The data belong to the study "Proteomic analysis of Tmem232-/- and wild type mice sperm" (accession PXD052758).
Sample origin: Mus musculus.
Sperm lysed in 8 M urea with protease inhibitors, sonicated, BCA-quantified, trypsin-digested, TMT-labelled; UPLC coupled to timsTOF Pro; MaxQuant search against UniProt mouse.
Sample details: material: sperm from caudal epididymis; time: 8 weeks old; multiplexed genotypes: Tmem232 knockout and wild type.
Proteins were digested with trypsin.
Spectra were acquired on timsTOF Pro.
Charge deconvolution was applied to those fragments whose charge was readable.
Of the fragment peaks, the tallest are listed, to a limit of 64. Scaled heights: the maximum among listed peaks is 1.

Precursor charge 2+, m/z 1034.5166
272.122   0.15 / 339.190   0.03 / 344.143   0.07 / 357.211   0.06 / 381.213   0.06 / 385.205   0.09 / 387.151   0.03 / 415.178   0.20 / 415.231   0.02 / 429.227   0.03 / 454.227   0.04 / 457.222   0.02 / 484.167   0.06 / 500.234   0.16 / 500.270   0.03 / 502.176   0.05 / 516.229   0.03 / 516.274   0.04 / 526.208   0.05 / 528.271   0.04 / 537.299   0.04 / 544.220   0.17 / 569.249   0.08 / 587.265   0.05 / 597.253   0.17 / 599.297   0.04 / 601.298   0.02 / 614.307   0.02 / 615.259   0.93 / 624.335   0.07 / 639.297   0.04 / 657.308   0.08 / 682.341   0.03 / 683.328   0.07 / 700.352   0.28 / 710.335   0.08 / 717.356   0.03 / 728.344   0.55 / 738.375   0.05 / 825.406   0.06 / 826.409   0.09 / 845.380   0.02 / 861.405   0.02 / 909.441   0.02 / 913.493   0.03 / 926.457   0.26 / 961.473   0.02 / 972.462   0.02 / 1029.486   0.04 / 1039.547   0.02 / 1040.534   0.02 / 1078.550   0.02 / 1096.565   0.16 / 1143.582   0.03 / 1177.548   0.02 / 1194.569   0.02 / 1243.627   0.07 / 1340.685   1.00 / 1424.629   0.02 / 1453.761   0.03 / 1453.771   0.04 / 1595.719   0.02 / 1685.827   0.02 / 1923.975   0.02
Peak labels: b3+ (272.122), internal IDD (344.143), a4+ (357.211), y3+ (381.213), b4+ (385.205), internal AIDD (415.178), internal IPFG (415.231), b5+ (500.234), y5+ (537.299), a6+ (587.265), b6-H2O+ (597.253), b6+ (615.259), y6+ (624.335), a7+ (700.352), b7-H2O+ (710.335), b7+ (728.344), y7+ (738.375), b8+ (825.406), y9-NH3+ (909.441), y9+ (926.457), b9+ (972.462), b10+ (1029.486), y10+ (1039.547), y11-H2O+ (1078.550), y11+ (1096.565), b12+ (1243.627), y13+ (1340.685), y14+ (1453.771)
Match: AEAIDDIPFGITSNSGVFSK (almost certain)
PTMs: none; Elemental formula: C92H142N22O32; Calculated mass: 2067.0161 Da; Share of listed intensity explained: 77%; Source protein: Protein disulfide-isomerase (P4hb, P09103); Peptide ends: one end was not made by the enzyme; Order not shown by the fragments: A1-A3, G16-V17, F18-K20